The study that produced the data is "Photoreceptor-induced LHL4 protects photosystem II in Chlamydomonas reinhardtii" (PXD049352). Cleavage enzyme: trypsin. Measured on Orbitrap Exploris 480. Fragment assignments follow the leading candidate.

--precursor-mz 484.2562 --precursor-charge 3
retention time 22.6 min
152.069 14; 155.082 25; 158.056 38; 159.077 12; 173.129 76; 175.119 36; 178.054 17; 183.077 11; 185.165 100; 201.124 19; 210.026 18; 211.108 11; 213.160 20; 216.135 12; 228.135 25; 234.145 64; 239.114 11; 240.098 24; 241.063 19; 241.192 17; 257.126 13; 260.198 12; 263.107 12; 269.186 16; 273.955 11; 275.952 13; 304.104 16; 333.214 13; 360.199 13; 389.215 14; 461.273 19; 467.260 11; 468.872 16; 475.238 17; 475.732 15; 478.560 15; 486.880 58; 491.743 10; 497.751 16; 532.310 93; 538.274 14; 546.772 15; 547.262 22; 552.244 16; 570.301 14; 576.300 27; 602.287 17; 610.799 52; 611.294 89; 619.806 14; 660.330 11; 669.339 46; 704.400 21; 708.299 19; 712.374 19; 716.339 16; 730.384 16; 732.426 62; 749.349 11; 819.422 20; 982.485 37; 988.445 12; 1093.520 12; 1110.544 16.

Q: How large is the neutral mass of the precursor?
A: With 1.00728 as the proton mass, (m/z − 1.00728) × 3 = 1449.747 Da.

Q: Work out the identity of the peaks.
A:
234.145  y2
333.214  y3
461.273  y5
576.300  y6
704.400  y7
819.422  y8
982.485  y9
491.743  y9++
1110.544  y10
619.806  y11++
669.339  y12++
213.160  b2
216.135  y2-H2O
1093.520  y10-NH3
546.772  y10-H2O++
547.262  y10-NH3++
610.799  y11-H2O++
611.294  y11-NH3++
660.330  y12-H2O++
185.165  a2
228.135  internal GAV

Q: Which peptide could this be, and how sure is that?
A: IVQQYDKDGAVSK 0.99